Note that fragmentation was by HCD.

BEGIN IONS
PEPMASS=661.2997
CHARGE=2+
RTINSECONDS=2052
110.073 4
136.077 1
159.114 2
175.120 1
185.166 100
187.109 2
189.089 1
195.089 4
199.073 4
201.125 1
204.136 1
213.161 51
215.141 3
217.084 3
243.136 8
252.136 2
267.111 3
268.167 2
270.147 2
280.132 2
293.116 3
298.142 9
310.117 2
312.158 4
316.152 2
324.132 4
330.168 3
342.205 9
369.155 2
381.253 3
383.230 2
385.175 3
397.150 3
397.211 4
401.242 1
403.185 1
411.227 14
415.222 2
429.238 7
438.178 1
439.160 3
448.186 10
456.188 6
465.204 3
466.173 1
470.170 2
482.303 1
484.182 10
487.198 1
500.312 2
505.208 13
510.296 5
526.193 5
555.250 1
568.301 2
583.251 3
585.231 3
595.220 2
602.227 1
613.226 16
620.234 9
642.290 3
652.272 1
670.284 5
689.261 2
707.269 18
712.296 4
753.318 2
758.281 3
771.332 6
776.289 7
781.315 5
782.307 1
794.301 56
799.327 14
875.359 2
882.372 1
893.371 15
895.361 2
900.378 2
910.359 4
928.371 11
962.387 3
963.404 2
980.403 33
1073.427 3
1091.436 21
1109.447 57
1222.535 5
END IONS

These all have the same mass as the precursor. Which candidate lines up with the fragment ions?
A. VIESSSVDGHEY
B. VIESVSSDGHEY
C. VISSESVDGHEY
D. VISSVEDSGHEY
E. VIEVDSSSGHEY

B
Matching b and y ions: 10 for A, 12 for B, 6 for C, 6 for D and 7 for E.

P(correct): 0.99
Assignments:
H immonium	110.07
Y immonium	136.08
SV-CO internal	159.11
a2	185.17
SV internal	187.11
ES-CO internal	189.09
GH internal	195.09
ES-H2O internal	199.07
b2	213.16
IE-CO internal	215.14
ES internal	217.08
IE internal	243.14
HE internal	267.11
y2-H2O	293.12
ESV-H2O internal	298.14
DGH internal	310.12
IES-H2O internal	312.16
ESV internal	316.15
GHE internal	324.13
IES internal	330.17
b3	342.21
SDGH internal	397.15
a4	401.24
ESVS internal	403.19
b4-H2O	411.23
b4	429.24
DGHE internal	439.16
y3	448.19
y4-H2O	487.20
y4	505.21
b5-H2O	510.30
y5-H2O	602.23
y5	620.23
y6-H2O	689.26
y6	707.27
y7-H2O	776.29
y7	794.30
y8-H2O	875.36
y8	893.37
y9-H2O	962.39
y9	980.40
y10-H2O	1091.44
y10	1109.45
y11	1222.54